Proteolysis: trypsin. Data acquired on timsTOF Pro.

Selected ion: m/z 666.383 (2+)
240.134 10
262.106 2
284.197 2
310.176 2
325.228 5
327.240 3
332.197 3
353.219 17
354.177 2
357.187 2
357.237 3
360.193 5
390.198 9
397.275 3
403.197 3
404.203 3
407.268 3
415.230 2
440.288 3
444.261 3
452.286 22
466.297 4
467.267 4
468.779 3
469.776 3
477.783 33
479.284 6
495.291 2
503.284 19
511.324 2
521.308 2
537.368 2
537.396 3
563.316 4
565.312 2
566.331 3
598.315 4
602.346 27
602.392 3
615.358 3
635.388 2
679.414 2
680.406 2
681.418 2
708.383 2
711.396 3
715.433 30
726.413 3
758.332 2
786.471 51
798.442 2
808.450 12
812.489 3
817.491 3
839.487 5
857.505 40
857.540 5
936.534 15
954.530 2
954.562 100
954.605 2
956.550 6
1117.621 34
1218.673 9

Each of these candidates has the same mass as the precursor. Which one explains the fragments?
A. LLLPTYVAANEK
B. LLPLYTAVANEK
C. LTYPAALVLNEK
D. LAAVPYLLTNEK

Result: C, LTYPAALVLNEK.

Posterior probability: 0.99
Fragment annotation:
954.562 → y(9)
786.471 → y(7)
857.505 → y(8)
1117.621 → y(10)
477.783 → y(9) 2+
715.433 → y(6)
602.346 → y(5)
452.286 → internal-PAALV
503.284 → y(4)
353.219 → internal-PAAL
240.134 → internal-PAA
1218.673 → y(11)
390.198 → y(3)
839.487 → y(8)-H2O
360.193 → b(3)-H2O
468.779 → y(9)-H2O 2+
440.288 → internal-LVLN
403.197 → internal-YPAA
284.197 → internal-ALV